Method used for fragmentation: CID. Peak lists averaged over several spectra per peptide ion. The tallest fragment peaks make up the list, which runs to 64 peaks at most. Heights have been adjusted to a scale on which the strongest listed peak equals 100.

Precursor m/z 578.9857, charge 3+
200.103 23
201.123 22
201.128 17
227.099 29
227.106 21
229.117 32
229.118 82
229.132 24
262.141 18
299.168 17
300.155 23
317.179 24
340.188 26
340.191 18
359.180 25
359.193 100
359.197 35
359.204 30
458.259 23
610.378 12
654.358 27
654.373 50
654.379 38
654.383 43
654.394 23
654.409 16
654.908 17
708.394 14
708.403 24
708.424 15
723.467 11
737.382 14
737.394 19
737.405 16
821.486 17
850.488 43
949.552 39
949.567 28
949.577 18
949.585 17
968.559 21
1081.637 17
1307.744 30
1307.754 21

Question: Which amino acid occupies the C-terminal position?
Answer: Lysine (K).

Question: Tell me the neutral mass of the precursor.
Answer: 1733.935 Da, from (m/z − 1.00728) × 3.

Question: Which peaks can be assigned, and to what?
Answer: a2 at 201.123; b2 at 229.118; y2 at 262.141; b3 at 300.155; int. PEL at 340.188; y3 at 359.193; y4 at 458.259; y11(2+) at 654.373; y6 at 708.403; int. PELFIH at 737.394; b13(2+) at 737.405; y7 at 821.486; y8 at 968.559; y9 at 1081.637; y11 at 1307.744

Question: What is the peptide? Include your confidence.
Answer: LDAQPELFIHLVPDK
Confidence in the match: 0.99

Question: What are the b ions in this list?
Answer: b2, b3 and b13.

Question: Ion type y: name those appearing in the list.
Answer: y2, y3, y4, y6, y7, y8, y9 and y11.

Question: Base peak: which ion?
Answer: m/z 359.193 is labelled y3, which refers to the last 3 residues (PDK), charge 1+.

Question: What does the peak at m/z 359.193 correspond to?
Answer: The peak at m/z 359.193 belongs to y3, i.e. the last 3 residues (PDK), charge 1+.